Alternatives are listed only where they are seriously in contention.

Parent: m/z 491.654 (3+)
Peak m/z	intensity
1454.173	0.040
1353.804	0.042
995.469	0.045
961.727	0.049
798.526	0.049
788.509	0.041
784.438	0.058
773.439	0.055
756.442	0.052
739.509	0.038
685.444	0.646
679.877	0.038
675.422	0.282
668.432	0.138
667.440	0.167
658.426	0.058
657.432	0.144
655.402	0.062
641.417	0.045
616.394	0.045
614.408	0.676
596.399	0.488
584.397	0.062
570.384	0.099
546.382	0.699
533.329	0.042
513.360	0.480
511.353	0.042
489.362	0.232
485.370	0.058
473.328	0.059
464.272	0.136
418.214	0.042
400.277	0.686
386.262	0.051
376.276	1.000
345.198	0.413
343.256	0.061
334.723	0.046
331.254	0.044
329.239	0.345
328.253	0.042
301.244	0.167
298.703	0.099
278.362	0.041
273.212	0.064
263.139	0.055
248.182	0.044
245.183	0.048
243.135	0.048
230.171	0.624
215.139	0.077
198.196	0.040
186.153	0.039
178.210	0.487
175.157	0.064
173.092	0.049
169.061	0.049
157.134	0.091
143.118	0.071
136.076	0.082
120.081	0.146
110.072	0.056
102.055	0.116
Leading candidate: (tmt)-VAITALEGLK(tmt) 0.99
Mods: a TMT 6/10/11-plex tag on the N-terminus and a TMT 6/10/11-plex tag on K10
Calculated mass: 1471.9380 Da
Intensity explained: 67%
Backbone bonds with an ion: 9 of 9
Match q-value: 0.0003
Observed mass: 1471.940 Da
Termini: one end was not made by the enzyme
Order not shown by the fragments: none
Identified fragments: y1 = 376.276, y2 = 489.362, y2 2+ = 245.183, y3 = 546.382, y4 = 675.422, y5 = 788.509, b1 = 329.239, b2 = 400.277, b3 = 513.360, b4 = 614.408, b5 = 685.444, b6 = 798.526, b4-H2O = 596.399, b5-H2O = 667.440, a1 = 301.244, a3 = 485.370, int TA = 173.092, int IT = 215.139, int LE = 243.135, imm. E = 102.055, intact tag = 230.171

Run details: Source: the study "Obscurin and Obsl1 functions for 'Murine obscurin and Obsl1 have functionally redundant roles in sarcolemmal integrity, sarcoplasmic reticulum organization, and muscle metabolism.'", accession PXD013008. Sample: Mus musculus. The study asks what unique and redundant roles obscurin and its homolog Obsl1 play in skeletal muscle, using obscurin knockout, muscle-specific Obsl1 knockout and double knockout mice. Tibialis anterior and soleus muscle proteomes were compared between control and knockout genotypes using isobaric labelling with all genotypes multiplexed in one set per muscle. Experimental condition: run type: fraction series; material: soleus muscle. Proteins were proteolysed with trypsin. The peptide ions were fragmented by HCD; the mass spectrometer was LTQ Orbitrap Elite.